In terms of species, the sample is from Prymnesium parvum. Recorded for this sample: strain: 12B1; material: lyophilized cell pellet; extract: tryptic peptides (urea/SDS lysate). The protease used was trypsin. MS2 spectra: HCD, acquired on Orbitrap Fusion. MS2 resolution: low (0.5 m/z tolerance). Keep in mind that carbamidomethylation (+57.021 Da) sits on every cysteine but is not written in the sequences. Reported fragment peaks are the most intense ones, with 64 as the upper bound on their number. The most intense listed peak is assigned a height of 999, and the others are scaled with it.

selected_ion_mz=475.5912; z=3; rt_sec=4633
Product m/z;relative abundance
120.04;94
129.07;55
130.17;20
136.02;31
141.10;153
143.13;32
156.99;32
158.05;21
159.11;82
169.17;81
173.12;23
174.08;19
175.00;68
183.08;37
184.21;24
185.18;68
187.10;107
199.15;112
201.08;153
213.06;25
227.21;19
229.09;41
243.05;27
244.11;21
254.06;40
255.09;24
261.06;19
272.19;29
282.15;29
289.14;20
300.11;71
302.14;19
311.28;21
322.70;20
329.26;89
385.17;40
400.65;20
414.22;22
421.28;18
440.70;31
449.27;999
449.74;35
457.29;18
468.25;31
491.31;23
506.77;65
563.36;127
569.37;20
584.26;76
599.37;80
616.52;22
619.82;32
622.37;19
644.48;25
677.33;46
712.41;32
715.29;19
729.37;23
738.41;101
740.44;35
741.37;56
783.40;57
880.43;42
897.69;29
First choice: ADILDPALMRPGR
Reliability: very strong
Modified residues: none | Molecular formula: C61H105N19O18S | Precursor mass error: -6.2 ppm | Matched intensity: 51% | Protein: AAA+ ATPase domain-containing protein (AB1Y20_008392, A0AB34ITP7) | Species: Prymnesium parvum | Precursor neutral mass: 1423.752 Da | Stretches of unproven order: P6-A7, L8-R10, P11-G12
Interpreted peaks:
- 449.27: y8 2+
- 563.36: y10 2+
- 187.10: b2
- 329.26: y3
- 159.11: a2
- 169.17: b2-H2O
- 599.37: y5-NH3
- 300.11: b3
- 175.00: y1
- 506.77: y9 2+
- 677.33: y12 2+
- 619.82: y11 2+
- 468.25: y4-NH3
- 272.19: a3
- 282.15: b3-H2O
- 897.69: y8
- 729.37: y6